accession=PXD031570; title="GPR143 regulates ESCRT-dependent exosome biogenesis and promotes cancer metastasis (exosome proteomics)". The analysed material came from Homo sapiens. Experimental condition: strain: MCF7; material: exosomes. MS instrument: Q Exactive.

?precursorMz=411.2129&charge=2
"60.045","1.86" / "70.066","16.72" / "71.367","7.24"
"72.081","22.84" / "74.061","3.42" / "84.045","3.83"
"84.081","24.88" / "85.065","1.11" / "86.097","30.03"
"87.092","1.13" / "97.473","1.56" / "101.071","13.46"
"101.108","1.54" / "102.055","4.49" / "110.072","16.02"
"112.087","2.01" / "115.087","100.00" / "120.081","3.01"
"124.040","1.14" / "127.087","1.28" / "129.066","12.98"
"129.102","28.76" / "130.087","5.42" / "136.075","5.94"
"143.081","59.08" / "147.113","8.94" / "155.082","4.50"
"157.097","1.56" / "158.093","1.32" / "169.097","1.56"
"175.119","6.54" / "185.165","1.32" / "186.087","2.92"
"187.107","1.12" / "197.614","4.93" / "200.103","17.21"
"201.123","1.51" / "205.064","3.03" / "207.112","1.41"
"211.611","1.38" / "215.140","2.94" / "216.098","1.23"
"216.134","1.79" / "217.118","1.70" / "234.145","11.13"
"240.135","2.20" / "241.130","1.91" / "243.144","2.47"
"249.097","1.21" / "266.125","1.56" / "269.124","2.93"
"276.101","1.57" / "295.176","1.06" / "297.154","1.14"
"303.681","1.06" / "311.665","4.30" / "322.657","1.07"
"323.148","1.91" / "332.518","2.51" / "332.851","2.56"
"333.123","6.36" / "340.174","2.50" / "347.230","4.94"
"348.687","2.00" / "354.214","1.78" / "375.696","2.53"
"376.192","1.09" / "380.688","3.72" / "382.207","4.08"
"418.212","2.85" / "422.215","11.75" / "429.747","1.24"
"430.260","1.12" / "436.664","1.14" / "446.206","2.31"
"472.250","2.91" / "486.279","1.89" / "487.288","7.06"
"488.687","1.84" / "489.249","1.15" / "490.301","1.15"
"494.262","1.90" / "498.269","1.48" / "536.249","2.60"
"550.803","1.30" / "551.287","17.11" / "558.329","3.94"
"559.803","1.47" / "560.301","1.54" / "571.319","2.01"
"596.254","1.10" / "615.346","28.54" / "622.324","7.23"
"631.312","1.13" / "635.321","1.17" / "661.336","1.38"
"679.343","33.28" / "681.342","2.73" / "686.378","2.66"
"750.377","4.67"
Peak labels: [(147.113, "y1"), (234.145, "y2"), (347.230, "y3"), (494.262, "y4"), (551.287, "y5"), (622.324, "y6"), (311.665, "y6^2"), (679.343, "y7"), (340.174, "y7^2"), (750.377, "y8"), (375.696, "y8^2"), (143.081, "b2"), (200.103, "b3"), (129.102, "y1-18"), (130.087, "y1-17"), (216.134, "y2-18"), (217.118, "y2-17"), (430.260, "y4-64"), (487.288, "y5-64"), (558.329, "y6-64"), (615.346, "y7-64"), (661.336, "y7-18"), (686.378, "y8-64"), (115.087, "a2"), (101.071, "internal AG-28"), (129.066, "internal AG"), (186.087, "internal GAG"), (201.123, "internal IS"), (205.064, "internal GM[Oxidation]"), (276.101, "internal AGM[Oxidation]"), (333.123, "internal GAGM[Oxidation]"), (60.045, "imm. S"), (84.081, "imm. K-17"), (86.097, "imm. L/I"), (101.108, "imm. K"), (376.192, "y8^2 isotope")]
Candidate: AAGAGM[Oxidation]ISK
Est. probability: 0.99
Mods: oxidation on M6 | Formula: C33H60N10O12S | Theoretical neutral mass: 820.4113 Da | Precursor error: -0.1 ppm | Cleavages seen: 8 of 8 | Protein's organism: Homo sapiens | Measured neutral mass: 820.411 Da